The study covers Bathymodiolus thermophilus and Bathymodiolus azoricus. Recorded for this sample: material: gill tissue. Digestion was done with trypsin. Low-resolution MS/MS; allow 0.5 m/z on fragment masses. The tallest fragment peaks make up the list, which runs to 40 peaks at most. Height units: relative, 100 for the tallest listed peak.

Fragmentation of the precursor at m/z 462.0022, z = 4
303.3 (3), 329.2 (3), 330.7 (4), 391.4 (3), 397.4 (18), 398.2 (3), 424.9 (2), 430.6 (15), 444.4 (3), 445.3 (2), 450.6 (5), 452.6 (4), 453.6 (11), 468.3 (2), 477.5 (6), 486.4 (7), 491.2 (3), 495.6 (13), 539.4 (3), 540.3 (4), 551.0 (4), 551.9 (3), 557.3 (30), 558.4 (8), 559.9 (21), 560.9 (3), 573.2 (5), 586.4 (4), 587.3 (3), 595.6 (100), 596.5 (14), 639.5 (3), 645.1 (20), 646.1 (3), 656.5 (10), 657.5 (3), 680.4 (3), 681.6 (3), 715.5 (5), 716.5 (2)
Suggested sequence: KLDEAVAEAHLDHLGVK (confidence 0.99)
Molecular formula: C81H133N23O26; Precursor mass error: +0.3 ppm; Share of listed intensity explained: 70%; Bonds covered: 6 of 16; Neutral mass: 1843.980 Da
Peak assignments:
303.3 3 y_3
329.2 3 unassigned
330.7 4 unassigned
391.4 3 unassigned
397.4 18 y_11³⁺
398.2 3 unassigned
424.9 2 unassigned
430.6 15 y_12³⁺
444.4 3 unassigned
445.3 2 unassigned
450.6 5 unassigned
452.6 4 unassigned
453.6 11 unassigned
468.3 2 b_4-H2O
477.5 6 unassigned
486.4 7 b_4
491.2 3 unassigned
495.6 13 y_9²⁺
539.4 3 b_5-H2O
540.3 4 unassigned
551.0 4 unassigned
551.9 3 unassigned
557.3 30 b_5
558.4 8 b_5 M+1
559.9 21 y_10²⁺
560.9 3 unassigned
573.2 5 unassigned
586.4 4 unassigned
587.3 3 unassigned
595.6 100 y_11²⁺
596.5 14 unassigned
639.5 3 unassigned
645.1 20 y_12²⁺
646.1 3 unassigned
656.5 10 b_6
657.5 3 b_6 M+1
680.4 3 unassigned
681.6 3 unassigned
715.5 5 unassigned
716.5 2 unassigned